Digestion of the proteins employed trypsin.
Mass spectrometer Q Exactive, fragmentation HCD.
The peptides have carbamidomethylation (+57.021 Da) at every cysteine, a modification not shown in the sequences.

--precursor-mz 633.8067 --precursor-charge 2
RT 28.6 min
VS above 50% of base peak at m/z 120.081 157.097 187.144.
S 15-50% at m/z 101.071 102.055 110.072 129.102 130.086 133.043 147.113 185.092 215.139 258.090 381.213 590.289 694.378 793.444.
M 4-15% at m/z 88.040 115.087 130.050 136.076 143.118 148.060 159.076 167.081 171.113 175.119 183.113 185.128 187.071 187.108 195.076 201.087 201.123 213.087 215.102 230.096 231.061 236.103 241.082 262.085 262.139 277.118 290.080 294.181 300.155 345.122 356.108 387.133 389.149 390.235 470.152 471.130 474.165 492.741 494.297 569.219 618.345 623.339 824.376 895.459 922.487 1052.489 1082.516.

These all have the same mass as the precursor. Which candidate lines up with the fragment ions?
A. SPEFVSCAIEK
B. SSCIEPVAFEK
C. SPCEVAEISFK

Best fit: C

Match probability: 99%
Peak annotations: 157.10 -> a2; 120.08 -> imm. F; 129.10 -> y1-18; 133.04 -> imm. C(cam); 147.11 -> y1; 102.06 -> imm. E; 185.09 -> b2; 590.29 -> y10(2+); 694.38 -> y6; 381.21 -> y3; 793.44 -> y7; 130.09 -> y1-17; 294.18 -> y2; 1082.52 -> y9; 494.30 -> y4; 922.49 -> y8; 387.13 -> int PCE; 345.12 -> b3; 474.17 -> b4; 389.15 -> int CEV; 623.34 -> y5; 167.08 -> b2-18; 300.16 -> int EVA